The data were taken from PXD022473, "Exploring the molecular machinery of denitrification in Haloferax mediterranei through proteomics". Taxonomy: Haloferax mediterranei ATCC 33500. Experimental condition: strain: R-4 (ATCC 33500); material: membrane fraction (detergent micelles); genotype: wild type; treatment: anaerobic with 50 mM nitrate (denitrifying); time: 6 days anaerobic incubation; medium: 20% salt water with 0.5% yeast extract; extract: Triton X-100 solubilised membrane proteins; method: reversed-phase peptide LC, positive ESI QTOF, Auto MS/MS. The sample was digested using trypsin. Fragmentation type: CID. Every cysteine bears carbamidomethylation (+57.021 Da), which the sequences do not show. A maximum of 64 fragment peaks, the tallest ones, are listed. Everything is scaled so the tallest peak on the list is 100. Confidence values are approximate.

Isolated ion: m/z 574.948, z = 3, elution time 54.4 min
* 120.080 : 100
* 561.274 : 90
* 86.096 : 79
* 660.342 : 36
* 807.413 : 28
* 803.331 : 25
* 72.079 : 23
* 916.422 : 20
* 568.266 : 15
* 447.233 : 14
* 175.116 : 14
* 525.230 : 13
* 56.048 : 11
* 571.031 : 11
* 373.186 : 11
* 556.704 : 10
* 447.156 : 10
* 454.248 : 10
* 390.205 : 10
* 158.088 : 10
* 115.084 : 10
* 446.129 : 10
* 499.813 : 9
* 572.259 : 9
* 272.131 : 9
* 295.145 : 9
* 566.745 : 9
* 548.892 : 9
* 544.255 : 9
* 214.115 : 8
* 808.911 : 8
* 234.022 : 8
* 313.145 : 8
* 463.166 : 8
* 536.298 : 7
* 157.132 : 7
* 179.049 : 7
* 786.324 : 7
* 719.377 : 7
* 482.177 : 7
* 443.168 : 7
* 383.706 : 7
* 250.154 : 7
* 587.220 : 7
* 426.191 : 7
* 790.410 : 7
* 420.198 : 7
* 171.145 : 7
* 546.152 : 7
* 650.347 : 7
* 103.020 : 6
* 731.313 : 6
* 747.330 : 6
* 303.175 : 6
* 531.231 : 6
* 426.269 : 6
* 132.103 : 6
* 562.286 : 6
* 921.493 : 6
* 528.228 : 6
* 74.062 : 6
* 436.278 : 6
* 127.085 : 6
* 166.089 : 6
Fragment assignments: 175.116: y1; 303.175: y2; 390.205: y3; 447.233: y4; 561.274: y5; 660.342: y6; 807.413: y7; 803.331: b8; 916.422: b9; 373.186: y3-17; 544.255: y5-17; 272.131: y5-18^2; 72.079: immonium V; 86.096: immonium L/I; 120.080: immonium F
Possible peptides:
- QAICGSDALFVNGSQR: 99%
Mods: only the fixed ones
Chemical formula: C71H115N23O25S
Calculated mass: 1721.8155 Da
Share of listed intensity explained: 55%
Bond coverage: 8 of 15
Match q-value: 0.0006
From protein: Succinate dehydrogenase (sdhB, I3R8D6)
Species: Haloferax mediterranei
Observed mass: 1721.822 Da